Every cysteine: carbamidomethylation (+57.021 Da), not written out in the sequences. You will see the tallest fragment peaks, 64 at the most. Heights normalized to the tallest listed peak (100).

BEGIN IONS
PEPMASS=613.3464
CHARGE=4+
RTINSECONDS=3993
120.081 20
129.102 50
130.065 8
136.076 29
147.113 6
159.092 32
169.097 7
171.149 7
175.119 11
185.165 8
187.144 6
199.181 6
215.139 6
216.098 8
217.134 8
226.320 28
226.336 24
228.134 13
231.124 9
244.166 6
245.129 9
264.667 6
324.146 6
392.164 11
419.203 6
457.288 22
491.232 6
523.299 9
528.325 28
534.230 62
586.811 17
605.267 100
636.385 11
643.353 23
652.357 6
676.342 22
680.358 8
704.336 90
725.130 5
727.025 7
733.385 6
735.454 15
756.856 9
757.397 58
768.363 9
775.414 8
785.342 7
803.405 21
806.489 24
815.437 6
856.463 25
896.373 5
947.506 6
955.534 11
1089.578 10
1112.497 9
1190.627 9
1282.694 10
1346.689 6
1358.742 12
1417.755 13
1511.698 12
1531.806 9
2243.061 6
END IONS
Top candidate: TLGRDHPAVAATLNNLAVLYGKR
Estimated confidence: 99%
Elemental formula: C108H180N34O31; Monoisotopic mass: 2449.3554 Da; Precursor error: +0.5 ppm; Explained intensity: 24%; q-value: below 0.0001
Matched peaks: 175.119 is y1+; 523.299 is y4+; 636.385 is y5+; 735.454 is y6+; 806.489 is y7+; 215.139 is b2+; 947.506 is b9+; 1089.578 is b11+; 1190.627 is b12+; 652.357 is b13++; 1417.755 is b14+; 1531.806 is b15+; 586.811 is b12-H2O++; 757.397 is b15-H2O++; 955.534 is b19-H2O++; 187.144 is a2+; 244.166 is a3+; 136.076 is Y immonium

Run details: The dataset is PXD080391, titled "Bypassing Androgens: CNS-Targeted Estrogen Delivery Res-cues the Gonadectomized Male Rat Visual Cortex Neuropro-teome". The material is from Rattus norvegicus. Sample conditions: strain: Brown Norway; material: visual cortex; treatment: orchiectomy. The proteins underwent trypsin digestion. Measured on Orbitrap Exploris 480.